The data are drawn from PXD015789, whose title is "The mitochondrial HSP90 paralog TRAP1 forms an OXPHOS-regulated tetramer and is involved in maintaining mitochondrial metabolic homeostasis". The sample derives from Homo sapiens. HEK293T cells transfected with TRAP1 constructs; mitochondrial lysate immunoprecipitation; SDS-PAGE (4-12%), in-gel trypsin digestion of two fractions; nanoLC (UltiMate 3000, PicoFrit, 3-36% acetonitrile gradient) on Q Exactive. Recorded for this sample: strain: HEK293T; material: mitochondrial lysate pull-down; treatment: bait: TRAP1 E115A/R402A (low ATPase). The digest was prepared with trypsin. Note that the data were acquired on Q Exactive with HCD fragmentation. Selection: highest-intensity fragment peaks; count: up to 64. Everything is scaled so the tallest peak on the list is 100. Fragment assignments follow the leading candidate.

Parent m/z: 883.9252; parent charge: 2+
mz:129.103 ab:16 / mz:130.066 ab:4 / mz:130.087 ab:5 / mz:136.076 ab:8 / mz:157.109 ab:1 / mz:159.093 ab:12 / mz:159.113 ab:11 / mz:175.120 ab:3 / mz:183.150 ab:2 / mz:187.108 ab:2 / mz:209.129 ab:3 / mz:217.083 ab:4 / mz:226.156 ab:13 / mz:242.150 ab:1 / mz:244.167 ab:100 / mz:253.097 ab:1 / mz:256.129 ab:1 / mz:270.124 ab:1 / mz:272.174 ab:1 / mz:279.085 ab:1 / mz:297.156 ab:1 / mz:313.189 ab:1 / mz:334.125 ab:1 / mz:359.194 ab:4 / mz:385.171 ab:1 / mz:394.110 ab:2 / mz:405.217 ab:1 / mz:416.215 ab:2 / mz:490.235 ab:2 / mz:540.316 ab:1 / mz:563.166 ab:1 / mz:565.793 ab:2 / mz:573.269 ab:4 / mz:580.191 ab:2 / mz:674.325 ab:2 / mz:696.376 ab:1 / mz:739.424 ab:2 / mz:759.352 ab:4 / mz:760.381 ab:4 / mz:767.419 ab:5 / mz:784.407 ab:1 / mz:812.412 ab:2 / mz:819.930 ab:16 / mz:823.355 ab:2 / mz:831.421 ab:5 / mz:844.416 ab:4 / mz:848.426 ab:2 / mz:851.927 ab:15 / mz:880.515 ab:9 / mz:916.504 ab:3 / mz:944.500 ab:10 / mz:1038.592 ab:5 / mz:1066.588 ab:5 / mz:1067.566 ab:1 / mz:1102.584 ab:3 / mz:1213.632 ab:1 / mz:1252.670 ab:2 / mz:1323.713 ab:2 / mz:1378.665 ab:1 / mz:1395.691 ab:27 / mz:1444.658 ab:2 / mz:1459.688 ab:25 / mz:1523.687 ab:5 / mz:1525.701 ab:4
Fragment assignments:
| m/z | ion |
|---|---|
| 244.167 | y(2) |
| 1459.688 | b(12)-CH4SO |
| 129.103 | y(1)-H2O |
| 851.927 | precursor-CH4SO++ |
| 226.156 | y(2)-H2O |
| 159.093 | immonium W |
| 944.500 | b(8) |
| 1523.687 | b(12) |
| 831.421 | b(7) |
| 130.087 | y(1)-NH3 |
| 1066.588 | b(9)-CH4SO |
| 767.419 | b(7)-CH4SO |
| 760.381 | b(6) |
| 759.352 | y(6)-CH4SO |
| 573.269 | y(5)-CH4SO |
| 359.194 | y(3) |
| 916.504 | a(8) |
| 394.110 | M(+15.99)MD internal |
| 416.215 | b(7)++ |
| 580.191 | WM(+15.99)MD internal |
| 490.235 | y(4) |
| 823.355 | y(6) |
| 565.793 | b(9)++ |
| 313.189 | LQA internal |
Assignment: RM(+15.99)NTLQAIWM(+15.99)MDPK 95%
PTMs: oxidation on M2 and oxidation on M10 | Molecular formula: C75H123N21O22S3 | Calculated monoisotopic mass: 1765.8314 Da | Error: +2.5 ppm | Protein: Heat shock protein 75 kDa, mitochondrial (TRAP1, Q12931) | Neutral mass: 1765.836 Da